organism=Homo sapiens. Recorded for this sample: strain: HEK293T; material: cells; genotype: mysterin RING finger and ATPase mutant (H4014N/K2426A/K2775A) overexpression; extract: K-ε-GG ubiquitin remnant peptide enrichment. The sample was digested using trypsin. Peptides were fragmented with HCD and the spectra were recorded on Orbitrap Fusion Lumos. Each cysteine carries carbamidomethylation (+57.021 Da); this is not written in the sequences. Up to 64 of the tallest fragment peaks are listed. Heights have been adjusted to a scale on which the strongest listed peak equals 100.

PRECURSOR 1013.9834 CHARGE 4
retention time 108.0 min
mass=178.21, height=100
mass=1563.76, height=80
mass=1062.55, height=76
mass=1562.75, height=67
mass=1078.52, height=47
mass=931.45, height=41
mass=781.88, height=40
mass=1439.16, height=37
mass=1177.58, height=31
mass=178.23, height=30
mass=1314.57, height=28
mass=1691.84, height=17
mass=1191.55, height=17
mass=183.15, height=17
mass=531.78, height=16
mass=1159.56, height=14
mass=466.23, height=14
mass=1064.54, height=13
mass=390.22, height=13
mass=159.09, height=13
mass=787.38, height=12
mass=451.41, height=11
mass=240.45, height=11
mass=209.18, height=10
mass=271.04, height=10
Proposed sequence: IGYNPDTVAFVPISGWNGDNMLEPSANMPWFK(+114.04)GWK
Match confidence: 0.60
Annotated peaks: Imm-W (159.09), y(3) (390.22), y(7)(2+) (531.78), y(12)(2+) (781.88), b(9) (931.45), y(7) (1062.55), b(10) (1078.52), b(11) (1177.58), y(12) (1562.75), y(12) M+1 (1563.76)